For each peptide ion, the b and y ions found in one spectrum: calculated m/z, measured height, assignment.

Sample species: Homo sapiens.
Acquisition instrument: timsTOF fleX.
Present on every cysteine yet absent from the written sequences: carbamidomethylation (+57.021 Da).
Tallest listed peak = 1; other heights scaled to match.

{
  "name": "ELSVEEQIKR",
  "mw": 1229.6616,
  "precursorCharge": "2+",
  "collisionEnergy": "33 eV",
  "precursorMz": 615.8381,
  "x": [558.277, 687.320, 802.442, 815.378, 901.510, 988.542],
  "height": [0.236, 1.000, 0.146, 0.494, 0.506, 0.292],
  "label": ["b5", "b6", "y6", "b7", "y7", "y8"]
}

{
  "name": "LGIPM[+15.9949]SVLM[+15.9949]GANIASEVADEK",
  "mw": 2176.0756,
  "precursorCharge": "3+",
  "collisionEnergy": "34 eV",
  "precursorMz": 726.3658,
  "x": [714.385, 732.356, 827.470, 848.400, 947.450, 961.484, 974.505, 1003.992, 1031.526, 1075.527, 1216.606],
  "height": [0.374, 1.000, 0.143, 0.912, 0.472, 0.505, 0.472, 0.692, 0.154, 0.472, 0.297],
  "label": ["b7", "y14(2+)", "b8", "y8", "y18(2+)", "y9", "b9", "y19(2+)", "b10", "y10", "b12"]
}

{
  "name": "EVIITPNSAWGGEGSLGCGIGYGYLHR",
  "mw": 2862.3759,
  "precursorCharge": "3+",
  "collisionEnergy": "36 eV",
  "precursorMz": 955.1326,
  "x": [925.499, 1005.468, 1106.005, 1154.532, 1205.056],
  "height": [0.746, 0.810, 0.397, 0.651, 1.000],
  "label": ["b9", "y19(2+)", "y21(2+)", "y22(2+)", "y23(2+)"]
}

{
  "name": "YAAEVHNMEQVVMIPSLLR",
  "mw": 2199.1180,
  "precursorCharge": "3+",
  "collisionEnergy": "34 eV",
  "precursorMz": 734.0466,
  "x": [829.496, 916.398, 928.565, 947.997, 983.516, 1027.633, 1045.441, 1155.692],
  "height": [0.043, 0.194, 1.000, 0.095, 0.060, 0.203, 0.237, 0.228],
  "label": ["y7", "b8", "y8", "y16(2+)", "y17(2+)", "y9", "b9", "y10"]
}

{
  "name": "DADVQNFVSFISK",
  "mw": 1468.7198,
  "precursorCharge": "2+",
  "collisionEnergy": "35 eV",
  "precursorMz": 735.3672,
  "x": [643.268, 790.337, 827.466, 889.405, 941.509, 976.437, 1069.568, 1123.505, 1168.636],
  "height": [0.553, 0.650, 0.097, 0.330, 0.359, 0.097, 1.000, 0.573, 0.233],
  "label": ["b6", "b7", "y7", "b8", "y8", "b9", "y9", "b10", "y10"]
}

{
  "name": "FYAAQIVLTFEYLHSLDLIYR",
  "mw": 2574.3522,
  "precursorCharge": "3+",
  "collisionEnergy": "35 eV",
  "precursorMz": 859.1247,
  "x": [891.975, 892.456, 941.509, 998.051, 1062.080, 1097.599, 1129.636, 1133.118],
  "height": [0.797, 0.861, 0.874, 1.000, 0.633, 0.747, 0.962, 0.127],
  "label": ["y14(2+)", "b15(2+)", "y15(2+)", "y16(2+)", "y17(2+)", "y18(2+)", "y9", "y19(2+)"]
}